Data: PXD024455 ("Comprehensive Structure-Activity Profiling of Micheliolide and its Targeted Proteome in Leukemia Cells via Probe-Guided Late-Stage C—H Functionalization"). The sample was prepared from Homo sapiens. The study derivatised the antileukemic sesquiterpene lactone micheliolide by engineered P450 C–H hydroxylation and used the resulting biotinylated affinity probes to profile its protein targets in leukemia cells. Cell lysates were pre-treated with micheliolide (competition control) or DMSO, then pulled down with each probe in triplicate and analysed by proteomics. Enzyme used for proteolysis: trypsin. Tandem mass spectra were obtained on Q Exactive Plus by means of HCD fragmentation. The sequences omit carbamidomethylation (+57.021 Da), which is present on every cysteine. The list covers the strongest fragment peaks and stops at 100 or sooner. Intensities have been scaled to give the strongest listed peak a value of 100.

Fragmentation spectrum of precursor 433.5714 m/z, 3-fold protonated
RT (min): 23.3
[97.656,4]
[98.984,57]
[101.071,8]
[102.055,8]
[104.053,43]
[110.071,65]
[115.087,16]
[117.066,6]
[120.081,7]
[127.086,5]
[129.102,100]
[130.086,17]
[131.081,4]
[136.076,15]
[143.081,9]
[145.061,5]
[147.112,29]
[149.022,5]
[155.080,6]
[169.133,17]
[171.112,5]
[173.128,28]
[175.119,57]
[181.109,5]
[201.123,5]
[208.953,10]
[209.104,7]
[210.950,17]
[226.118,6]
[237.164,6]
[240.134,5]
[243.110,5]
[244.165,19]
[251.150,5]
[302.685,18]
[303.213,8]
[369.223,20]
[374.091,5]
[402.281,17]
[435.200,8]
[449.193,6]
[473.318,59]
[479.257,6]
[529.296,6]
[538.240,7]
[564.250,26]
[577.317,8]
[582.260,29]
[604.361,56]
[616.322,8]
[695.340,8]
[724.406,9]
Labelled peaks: {"175.119": "y_1 +R", "303.213": "y_2 +K", "402.281": "y_3 +V", "473.318": "y_4 +A", "237.164": "y_4(2+)", "604.361": "y_5 +M", "302.685": "y_5(2+)", "209.104": "b_2 +HA", "582.260": "b_6", "695.340": "b_7 +I", "564.250": "b_6-H2O", "181.109": "a_2", "117.066": "internal SG-CO", "145.061": "internal SG", "171.112": "internal AV", "101.071": "imm. Q", "104.053": "imm. M", "110.071": "imm. H"}
Leading candidate: HAQSGTIMAVKR
Probability correct: 99%
Modifications: none
Formula: C54H95N19O16S
Calculated monoisotopic mass: 1297.6925 Da
Explained intensity: 47%
Bonds covered: 7 of 11
Taxon: Homo sapiens